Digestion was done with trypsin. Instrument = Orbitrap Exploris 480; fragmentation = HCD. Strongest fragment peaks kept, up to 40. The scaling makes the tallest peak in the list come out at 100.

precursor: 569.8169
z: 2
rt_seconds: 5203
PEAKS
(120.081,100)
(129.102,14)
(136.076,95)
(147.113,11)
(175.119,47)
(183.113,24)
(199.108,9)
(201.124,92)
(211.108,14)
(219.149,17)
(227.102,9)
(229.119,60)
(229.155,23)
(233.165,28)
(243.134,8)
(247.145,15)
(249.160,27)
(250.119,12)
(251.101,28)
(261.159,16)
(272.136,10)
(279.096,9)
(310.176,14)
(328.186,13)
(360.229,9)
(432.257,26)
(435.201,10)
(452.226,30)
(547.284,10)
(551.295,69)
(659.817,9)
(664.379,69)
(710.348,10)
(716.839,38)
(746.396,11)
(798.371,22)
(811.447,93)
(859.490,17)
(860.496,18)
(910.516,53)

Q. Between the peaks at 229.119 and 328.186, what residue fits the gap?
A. Delta = 99.067; match: valine (V) (residue mass 99.068).

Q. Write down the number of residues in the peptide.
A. Its length is 9 residues.

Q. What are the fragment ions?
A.
175.12	y1
452.23	y3
551.30	y4
664.38	y5
811.45	y6
910.52	y7
229.12	b2
328.19	b3
272.14	y2-NH3
435.20	y3-NH3
211.11	b2-H2O
310.18	b3-H2O
201.12	a2
219.15	VF-CO internal
233.17	FI-CO internal
247.15	VF internal
261.16	FI internal
360.23	VFI internal
120.08	immonium F
136.08	immonium Y

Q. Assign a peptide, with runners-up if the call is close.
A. EVVFIVYNR (almost certain, 99%)

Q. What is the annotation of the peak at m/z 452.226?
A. That peak, m/z 452.226, is y3: the last 3 residues (YNR), charge 1+.

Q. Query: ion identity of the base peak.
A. m/z 120.081 = immonium F; the immonium ion of phenylalanine.

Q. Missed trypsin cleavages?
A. There are none.

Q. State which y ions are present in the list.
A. y1, y3, y4, y5, y6 and y7.